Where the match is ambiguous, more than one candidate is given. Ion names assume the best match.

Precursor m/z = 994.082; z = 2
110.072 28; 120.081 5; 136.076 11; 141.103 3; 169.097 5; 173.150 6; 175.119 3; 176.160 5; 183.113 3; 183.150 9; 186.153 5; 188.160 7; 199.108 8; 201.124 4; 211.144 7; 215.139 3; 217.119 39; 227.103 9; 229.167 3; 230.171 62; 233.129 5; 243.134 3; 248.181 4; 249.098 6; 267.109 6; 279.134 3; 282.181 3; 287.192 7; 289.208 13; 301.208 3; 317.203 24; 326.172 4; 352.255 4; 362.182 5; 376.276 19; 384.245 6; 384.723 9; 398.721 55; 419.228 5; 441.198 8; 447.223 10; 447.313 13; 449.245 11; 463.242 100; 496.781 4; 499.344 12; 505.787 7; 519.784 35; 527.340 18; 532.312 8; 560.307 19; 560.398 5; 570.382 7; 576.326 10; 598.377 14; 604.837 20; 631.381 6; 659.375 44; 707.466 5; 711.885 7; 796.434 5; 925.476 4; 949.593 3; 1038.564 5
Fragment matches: 376.276 = y1 +K[+229.1629], 447.313 = y2 +A, 560.398 = y3 +L, 707.466 = y4 +F, 949.593 = y6 +LE, 317.203 = b1 +[+229.1629]-S, 527.340 = b3 +PL, 598.377 = b4 +A, 1038.564 = b8, 289.208 = a1, 499.344 = a3, 570.382 = a4, 120.081 = Imm-F, 230.171 = intact tag
Sequence: [+229.1629]-SPLAPEVDLEFLAK[+229.1629] (99%)
Formula: C87[13C]8H153N17[15N]2O26; Share of listed intensity explained: 26%; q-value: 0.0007; Species: Emiliania huxleyi; Neutral mass: 1986.149 Da; Stretches of unproven order: P2-L3, P5-D8, L9-E10

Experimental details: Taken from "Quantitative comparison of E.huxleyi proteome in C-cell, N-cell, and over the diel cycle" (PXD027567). The specimen is from Emiliania huxleyi. Cleaved with trypsin. Spectra from Q Exactive HF, fragmentation method HCD.